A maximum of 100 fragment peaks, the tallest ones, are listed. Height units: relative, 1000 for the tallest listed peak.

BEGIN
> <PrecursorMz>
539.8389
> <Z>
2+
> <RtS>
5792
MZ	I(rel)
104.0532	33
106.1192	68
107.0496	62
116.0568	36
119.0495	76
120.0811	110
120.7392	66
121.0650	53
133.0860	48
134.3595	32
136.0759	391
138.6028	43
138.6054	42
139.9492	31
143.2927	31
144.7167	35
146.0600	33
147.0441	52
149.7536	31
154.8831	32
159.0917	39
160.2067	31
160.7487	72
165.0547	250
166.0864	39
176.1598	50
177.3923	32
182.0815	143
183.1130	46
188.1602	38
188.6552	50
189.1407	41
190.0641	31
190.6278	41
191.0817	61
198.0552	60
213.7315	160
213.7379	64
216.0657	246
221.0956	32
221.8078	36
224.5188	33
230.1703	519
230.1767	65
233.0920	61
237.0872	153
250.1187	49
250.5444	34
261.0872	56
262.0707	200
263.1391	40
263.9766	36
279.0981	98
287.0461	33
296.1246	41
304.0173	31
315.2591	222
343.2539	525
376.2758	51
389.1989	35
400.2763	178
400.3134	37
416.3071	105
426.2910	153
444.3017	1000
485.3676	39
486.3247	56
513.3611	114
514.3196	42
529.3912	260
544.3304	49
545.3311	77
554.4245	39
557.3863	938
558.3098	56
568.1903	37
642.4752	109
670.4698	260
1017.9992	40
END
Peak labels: 444.30 = b2; 557.39 = b3; 343.25 = b1; 230.17 = intact tag; 136.08 = Y immonium; 529.39 = a3; 670.47 = b4; 315.26 = a1; 426.29 = b2-H2O; 182.08 = y1; 642.48 = a4; 416.31 = a2; 279.10 = y2-NH3; 296.12 = y2
Suggested sequence: (tmt)-LTLLINY
Assignment confidence: firm, 98%
Close rivals: none close
Mods: a TMT 6/10/11-plex tag on the N-terminus | Monoisotopic mass: 1077.6637 Da | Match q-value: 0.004 | Measured neutral mass: 1077.663 Da | Order taken from the database: none

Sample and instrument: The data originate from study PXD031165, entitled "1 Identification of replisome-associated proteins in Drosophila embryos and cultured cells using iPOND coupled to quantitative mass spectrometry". Organism: Drosophila melanogaster. The sample: material: whole embryos; time: 3-5 h after egg laying (post-MZT); extract: iPOND streptavidin pull-down of EdU-labelled nascent chromatin; multiplexed conditions: EdU pulse and thymidine chase replicates. The protease used was trypsin. Fragmentation mode: HCD.